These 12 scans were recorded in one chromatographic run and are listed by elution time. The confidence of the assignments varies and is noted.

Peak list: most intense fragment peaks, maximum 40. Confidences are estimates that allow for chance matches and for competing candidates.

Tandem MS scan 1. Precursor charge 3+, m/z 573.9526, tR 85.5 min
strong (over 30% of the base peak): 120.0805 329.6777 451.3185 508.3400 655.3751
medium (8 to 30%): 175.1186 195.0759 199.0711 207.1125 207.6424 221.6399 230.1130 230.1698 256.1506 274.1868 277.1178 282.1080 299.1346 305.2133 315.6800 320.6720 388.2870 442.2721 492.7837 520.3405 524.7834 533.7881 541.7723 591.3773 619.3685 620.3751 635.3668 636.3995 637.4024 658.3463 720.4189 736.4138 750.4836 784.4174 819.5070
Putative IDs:
  (+304.21)-HSEVETDS(+79.97)K(+304.21) (95%)
Monoisotopic mass: 1718.8373 Da
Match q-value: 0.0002
Species: Homo sapiens
Interpreted peaks:
  221.6399 b1²⁺
  256.1506 b2-H2O²⁺
  305.2133 intact tag
  320.6720 b3-H2O²⁺
  329.6777 b3²⁺
  442.2721 b1
  451.3185 y1
  520.3405 y2-H3PO4
  635.3668 y3-H3PO4
  658.3463 b3
  736.4138 y4-H3PO4

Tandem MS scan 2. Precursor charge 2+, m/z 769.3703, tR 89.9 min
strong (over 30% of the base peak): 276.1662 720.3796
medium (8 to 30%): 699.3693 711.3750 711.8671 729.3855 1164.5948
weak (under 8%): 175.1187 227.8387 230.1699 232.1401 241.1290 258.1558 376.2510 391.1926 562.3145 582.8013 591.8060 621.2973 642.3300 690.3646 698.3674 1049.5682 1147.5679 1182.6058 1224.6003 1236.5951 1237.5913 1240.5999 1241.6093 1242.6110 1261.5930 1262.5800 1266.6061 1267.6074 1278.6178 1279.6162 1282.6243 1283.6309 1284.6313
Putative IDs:
  (+304.21)-AGETRFT(+79.97)DTR (75%)
  (+304.21)-AGET(+79.97)RFTDTR (20%)
Too few site-determining ions to place the modification firmly.
Species: Homo sapiens
Interpreted peaks (best match):
  175.1187 y1
  258.1558 y2-H2O
  276.1662 y2
  376.2510 b1
  391.1926 y3
  562.3145 b3
  582.8013 b8-H3PO4²⁺
  621.2973 y5-H3PO4
  720.3796 p-H3PO4²⁺
  1049.5682 b7-H3PO4
  1164.5948 b8-H3PO4
  1262.5800 b8

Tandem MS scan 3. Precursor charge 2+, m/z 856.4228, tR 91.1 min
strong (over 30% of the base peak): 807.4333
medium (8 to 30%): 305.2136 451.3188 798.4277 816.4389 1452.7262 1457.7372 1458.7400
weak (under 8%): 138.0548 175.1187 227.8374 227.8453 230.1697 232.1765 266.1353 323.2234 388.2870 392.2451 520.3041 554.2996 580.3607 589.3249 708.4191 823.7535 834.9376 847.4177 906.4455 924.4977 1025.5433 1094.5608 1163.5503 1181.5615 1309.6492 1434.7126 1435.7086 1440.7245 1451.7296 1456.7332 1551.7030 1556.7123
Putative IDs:
  (+304.21)-SQS(+79.97)TSEQEK(+304.21) (98%)
Monoisotopic mass: 1710.8323 Da
Species: Homo sapiens
Interpreted peaks:
  305.2136 intact tag
  392.2451 b1
  451.3188 y1
  520.3041 b2
  580.3607 y2
  589.3249 b3-H3PO4
  708.4191 y3
  807.4333 p-H3PO4²⁺
  847.4177 p-H2O²⁺
  906.4455 b6-H3PO4
  924.4977 y5
  1025.5433 y6
  1094.5608 y7-H3PO4
  1163.5503 b8-H3PO4

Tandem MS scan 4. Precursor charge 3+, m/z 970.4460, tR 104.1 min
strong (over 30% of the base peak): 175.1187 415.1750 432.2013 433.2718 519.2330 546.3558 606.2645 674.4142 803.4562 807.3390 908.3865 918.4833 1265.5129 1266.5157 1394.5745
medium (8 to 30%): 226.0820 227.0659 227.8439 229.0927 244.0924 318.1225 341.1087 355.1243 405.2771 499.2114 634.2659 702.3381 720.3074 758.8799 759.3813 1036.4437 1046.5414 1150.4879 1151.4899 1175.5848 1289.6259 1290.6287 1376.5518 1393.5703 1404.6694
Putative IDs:
  (+304.21)-QLQEDQENNLQDNQTSNSSPC(+57.02)R (99%)
Monoisotopic mass: 2908.3178 Da
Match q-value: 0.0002
Species: Homo sapiens
Interpreted peaks:
  175.1187 y1
  229.0927 NN internal
  244.0924 DQ internal
  318.1225 y2-NH3
  405.2771 a1
  415.1750 y3-NH3
  432.2013 y3
  433.2718 b1
  519.2330 y4
  546.3558 b2
  606.2645 y5
  674.4142 b3
  720.3074 y6
  803.4562 b4
  807.3390 y7
  908.3865 y8
  918.4833 b5
  1036.4437 y9
  1046.5414 b6
  1150.4879 y10
  1151.4899 y10+i
  1175.5848 b7
  1265.5129 y11
  1266.5157 y11+i
  1289.6259 b8
  1290.6287 b8+i
  1376.5518 y12-NH3
  1393.5703 y12
  1394.5745 y12+i

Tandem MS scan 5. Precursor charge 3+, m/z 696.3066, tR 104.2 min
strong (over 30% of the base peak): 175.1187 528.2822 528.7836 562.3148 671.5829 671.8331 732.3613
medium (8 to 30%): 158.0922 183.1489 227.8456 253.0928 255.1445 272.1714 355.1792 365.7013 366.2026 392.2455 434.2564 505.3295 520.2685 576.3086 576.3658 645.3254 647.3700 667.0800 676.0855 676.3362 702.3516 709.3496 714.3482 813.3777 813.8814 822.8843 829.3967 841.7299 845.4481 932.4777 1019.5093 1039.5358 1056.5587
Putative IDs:
  (+304.21)-EQM(+15.99)M(+15.99)NSSISS(+79.97)GSGSLR (90%)
  (+304.21)-EQM(+15.99)M(+15.99)NSSIS(+79.97)SGSGSLR (5%)
Too few site-determining ions to place the modification firmly.
Monoisotopic mass: 2085.9033 Da
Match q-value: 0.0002
Species: Homo sapiens
Interpreted peaks (best match):
  158.0922 y1-NH3
  175.1187 y1
  434.2564 b1
  562.3148 b2
  576.3086 y6
  645.3254 y7-H3PO4
  709.3496 b3
  732.3613 y8-H3PO4
  845.4481 y9-H3PO4
  932.4777 y10-H3PO4
  1019.5093 y11-H3PO4

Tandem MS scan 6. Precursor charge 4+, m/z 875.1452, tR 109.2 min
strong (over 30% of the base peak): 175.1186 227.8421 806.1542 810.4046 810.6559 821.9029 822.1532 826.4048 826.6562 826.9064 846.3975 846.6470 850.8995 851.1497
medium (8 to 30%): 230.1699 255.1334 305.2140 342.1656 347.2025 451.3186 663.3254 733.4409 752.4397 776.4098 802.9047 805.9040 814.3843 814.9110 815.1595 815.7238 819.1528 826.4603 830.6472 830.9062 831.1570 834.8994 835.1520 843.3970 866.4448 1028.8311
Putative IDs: unknown

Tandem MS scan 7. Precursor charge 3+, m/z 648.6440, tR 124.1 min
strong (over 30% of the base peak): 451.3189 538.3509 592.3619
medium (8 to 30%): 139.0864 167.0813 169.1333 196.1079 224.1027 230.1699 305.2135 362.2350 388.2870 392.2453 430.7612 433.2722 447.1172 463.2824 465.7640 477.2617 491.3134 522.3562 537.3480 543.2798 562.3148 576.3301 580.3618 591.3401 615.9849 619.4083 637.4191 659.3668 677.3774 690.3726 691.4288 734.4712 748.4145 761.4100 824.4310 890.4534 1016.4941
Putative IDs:
  (+304.21)-SVTVDS(+79.97)M(+15.99)DEEK(+304.21) (99%)
Monoisotopic mass: 1942.9092 Da
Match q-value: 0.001
Species: Homo sapiens
Interpreted peaks:
  305.2135 intact tag
  392.2453 b1
  451.3189 y1
  491.3134 b2
  580.3618 y2
  592.3619 b3
  615.9849 p-H3PO4³⁺
  691.4288 b4
  824.4310 y4

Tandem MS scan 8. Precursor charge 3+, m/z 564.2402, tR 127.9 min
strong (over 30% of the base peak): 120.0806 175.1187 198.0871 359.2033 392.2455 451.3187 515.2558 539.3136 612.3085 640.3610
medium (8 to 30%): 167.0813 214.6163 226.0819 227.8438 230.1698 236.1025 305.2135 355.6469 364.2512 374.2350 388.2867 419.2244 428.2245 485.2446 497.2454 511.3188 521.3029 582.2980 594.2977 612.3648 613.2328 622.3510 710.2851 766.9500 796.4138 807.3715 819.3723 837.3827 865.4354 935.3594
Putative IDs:
  (+304.21)-SFTSSS(+79.97)PSS(+79.97)PSR (55%)
  (+304.21)-SFTS(+79.97)SSPSS(+79.97)PSR (20%)
  (+304.21)-SFTSS(+79.97)SPSS(+79.97)PSR (20%)
Too few site-determining ions to place the modification firmly.
Species: Homo sapiens
Interpreted peaks (best match):
  120.0806 immonium F
  175.1187 y1
  214.6163 y4-H3PO4²⁺
  305.2135 intact tag
  355.6469 y6²⁺
  359.2033 y3
  364.2512 a1
  392.2455 b1
  428.2245 y4-H3PO4
  511.3188 a2
  515.2558 y5-H3PO4
  521.3029 b2-H2O
  539.3136 b2
  612.3085 y6-H3PO4
  612.3648 a3
  613.2328 y5
  622.3510 b3-H2O
  640.3610 b3
  710.2851 y6
  796.4138 b5-H2O

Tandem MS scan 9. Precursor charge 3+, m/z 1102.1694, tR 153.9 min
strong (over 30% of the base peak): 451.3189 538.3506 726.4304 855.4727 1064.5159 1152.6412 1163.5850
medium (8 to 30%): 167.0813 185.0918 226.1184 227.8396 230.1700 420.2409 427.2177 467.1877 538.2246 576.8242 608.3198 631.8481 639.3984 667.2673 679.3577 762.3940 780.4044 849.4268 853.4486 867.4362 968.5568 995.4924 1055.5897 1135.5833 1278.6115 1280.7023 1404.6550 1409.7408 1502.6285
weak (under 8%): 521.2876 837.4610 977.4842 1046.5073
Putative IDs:
  (+304.21)-DTSATSQS(+79.97)VNGS(+79.97)PQAEQPSLESTSK(+304.21) (90%)
Monoisotopic mass: 3303.5042 Da
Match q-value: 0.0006
Species: Homo sapiens
Interpreted peaks:
  167.0813 PS-H2O internal
  185.0918 PS internal
  226.1184 PQ internal
  420.2409 b1
  427.2177 PSLE internal
  451.3189 y1
  521.2876 b2
  538.3506 y2
  576.8242 y8²⁺
  608.3198 b3
  631.8481 y9-H2O²⁺
  639.3984 y3
  679.3577 b4
  726.4304 y4
  762.3940 b5-H2O
  780.4044 b5
  837.4610 y5-H2O
  849.4268 b6-H2O
  853.4486 y13²⁺
  855.4727 y5
  867.4362 b6
  968.5568 y6
  977.4842 b7-H2O
  995.4924 b7
  1055.5897 y7
  1064.5159 b8-H3PO4
  1152.6412 y8
  1163.5850 b9-H3PO4
  1280.7023 y9
  1409.7408 y10

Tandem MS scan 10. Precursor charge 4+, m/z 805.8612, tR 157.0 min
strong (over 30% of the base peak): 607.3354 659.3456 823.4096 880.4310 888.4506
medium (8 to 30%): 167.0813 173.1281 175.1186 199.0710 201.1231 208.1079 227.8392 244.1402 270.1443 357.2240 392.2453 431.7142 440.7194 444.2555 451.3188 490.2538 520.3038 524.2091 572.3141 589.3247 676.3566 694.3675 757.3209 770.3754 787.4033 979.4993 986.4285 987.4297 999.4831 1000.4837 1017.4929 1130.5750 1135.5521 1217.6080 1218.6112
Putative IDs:
  (+304.21)-SQSSEGVSSLSSS(+79.97)PSNSLETQSQSLS(+79.97)R (35%)
  (+304.21)-SQSSEGVSS(+79.97)LSSSPSNSLETQSQSLS(+79.97)R (15%)
  (+304.21)-SQSSEGVS(+79.97)SLSSSPSNSLETQSQSLS(+79.97)R (15%)
  (+304.21)-SQSSEGVSSLS(+79.97)SSPSNSLETQSQSLS(+79.97)R (10%)
  none of these (25%)
Too few site-determining ions to place the modification firmly.
Interpreted peaks (best match):
  173.1281 SL-CO internal
  175.1186 y1
  201.1231 SL internal
  244.1402 y2-H3PO4
  357.2240 y3-H3PO4
  392.2453 b1
  444.2555 y4-H3PO4
  520.3038 b2
  572.3141 y5-H3PO4
  589.3247 b3-H2O
  607.3354 b3
  659.3456 y6-H3PO4
  676.3566 b4-H2O
  694.3675 b4
  757.3209 y6
  787.4033 y7-H3PO4
  823.4096 b5
  880.4310 b6
  888.4506 y8-H3PO4
  979.4993 b7
  986.4285 y8
  987.4297 y8+i
  1017.4929 y9-H3PO4
  1130.5750 y10-H3PO4
  1135.5521 b9-H2O
  1217.6080 y11-H3PO4
  1218.6112 y11-H3PO4+i

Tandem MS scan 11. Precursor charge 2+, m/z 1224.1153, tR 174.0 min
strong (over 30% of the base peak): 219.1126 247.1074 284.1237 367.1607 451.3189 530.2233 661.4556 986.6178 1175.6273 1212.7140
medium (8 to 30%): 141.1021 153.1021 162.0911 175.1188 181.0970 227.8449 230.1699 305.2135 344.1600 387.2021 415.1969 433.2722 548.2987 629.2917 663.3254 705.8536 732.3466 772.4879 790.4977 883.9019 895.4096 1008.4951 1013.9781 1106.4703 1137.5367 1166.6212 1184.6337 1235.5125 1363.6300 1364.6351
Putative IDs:
  (+304.21)-QDDS(+79.97)YIEPEPVEPLK(+304.21) (99%)
Monoisotopic mass: 2446.2166 Da
Species: Homo sapiens
Interpreted peaks:
  305.2135 intact tag
  433.2722 b1
  451.3189 y1
  548.2987 b2
  661.4556 y3
  663.3254 b3
  732.3466 b4-H3PO4
  772.4879 y4-H2O
  790.4977 y4
  895.4096 b5-H3PO4
  986.6178 y6
  1008.4951 b6-H3PO4
  1106.4703 b6
  1137.5367 b7-H3PO4
  1212.7140 y8
  1235.5125 b7
  1363.6300 b9-H3PO4
  1364.6351 b9-H3PO4+i

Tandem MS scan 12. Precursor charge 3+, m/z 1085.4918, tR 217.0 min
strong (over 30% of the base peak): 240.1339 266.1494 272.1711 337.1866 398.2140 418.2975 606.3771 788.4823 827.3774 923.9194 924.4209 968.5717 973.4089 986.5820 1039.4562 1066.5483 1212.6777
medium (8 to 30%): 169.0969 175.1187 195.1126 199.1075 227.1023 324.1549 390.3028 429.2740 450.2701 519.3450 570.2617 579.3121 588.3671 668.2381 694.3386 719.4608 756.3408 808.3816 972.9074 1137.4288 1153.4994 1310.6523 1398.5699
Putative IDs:
  (+304.21)-ITSIS(+79.97)PTPEPPAALEDNPDAWGDGS(+79.97)PR (95%)
Monoisotopic mass: 3253.4542 Da
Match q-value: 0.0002
Species: Homo sapiens
Interpreted peaks:
  169.0969 PA internal
  175.1187 y1
  195.1126 PP internal
  199.1075 PT internal
  227.1023 PE internal
  240.1339 PAA internal
  266.1494 PPA internal
  272.1711 y2
  324.1549 PEP internal
  337.1866 PPAA internal
  390.3028 a1
  398.2140 y4-H3PO4
  418.2975 b1
  450.2701 PPAAL internal
  519.3450 b2
  570.2617 y6-H3PO4
  579.3121 PPAALE internal
  588.3671 b3-H2O
  606.3771 b3
  668.2381 y6
  719.4608 b4
  756.3408 y7-H3PO4
  788.4823 b5-H3PO4
  827.3774 y8-H3PO4
  923.9194 y18-H3PO4²⁺
  924.4209 y18-H3PO4²⁺+i
  972.9074 y18²⁺
  973.4089 y18²⁺+i
  986.5820 b7-H3PO4
  1039.4562 y10-H3PO4
  1066.5483 b7-H2O
  1137.4288 y10
  1153.4994 y11-H3PO4
  1212.6777 b9-H3PO4
  1310.6523 b9

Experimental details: Organism of origin: Homo sapiens. The peptides come from proteins digested with trypsin. Spectra were acquired by HCD fragmentation.